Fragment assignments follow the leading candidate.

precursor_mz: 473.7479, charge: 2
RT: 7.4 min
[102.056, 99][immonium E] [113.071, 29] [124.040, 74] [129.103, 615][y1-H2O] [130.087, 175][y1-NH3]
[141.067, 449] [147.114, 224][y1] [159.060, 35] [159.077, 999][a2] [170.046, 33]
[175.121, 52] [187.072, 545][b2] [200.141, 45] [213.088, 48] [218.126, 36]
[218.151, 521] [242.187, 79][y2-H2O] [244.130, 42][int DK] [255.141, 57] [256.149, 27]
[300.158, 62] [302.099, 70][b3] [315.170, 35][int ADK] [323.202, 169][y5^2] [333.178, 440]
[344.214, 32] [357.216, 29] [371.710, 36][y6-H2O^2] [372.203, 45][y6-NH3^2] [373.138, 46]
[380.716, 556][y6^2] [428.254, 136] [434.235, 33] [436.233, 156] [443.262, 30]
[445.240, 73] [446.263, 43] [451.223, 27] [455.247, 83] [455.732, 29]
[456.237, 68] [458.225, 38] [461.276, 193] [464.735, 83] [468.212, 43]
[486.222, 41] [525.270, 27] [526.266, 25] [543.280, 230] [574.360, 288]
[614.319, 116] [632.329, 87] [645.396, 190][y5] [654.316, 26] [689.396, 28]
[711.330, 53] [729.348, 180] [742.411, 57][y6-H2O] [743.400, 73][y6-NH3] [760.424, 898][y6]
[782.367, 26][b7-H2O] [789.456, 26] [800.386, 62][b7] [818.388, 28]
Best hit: DADKQEIK
Assignment confidence: 65%
Precursor neutral mass: 945.481 Da

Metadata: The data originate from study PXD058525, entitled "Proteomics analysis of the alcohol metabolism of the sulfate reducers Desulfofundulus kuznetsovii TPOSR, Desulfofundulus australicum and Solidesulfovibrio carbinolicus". Cleaved with trypsin. The instrument was Orbitrap Exploris 480, and the fragmentation method was HCD.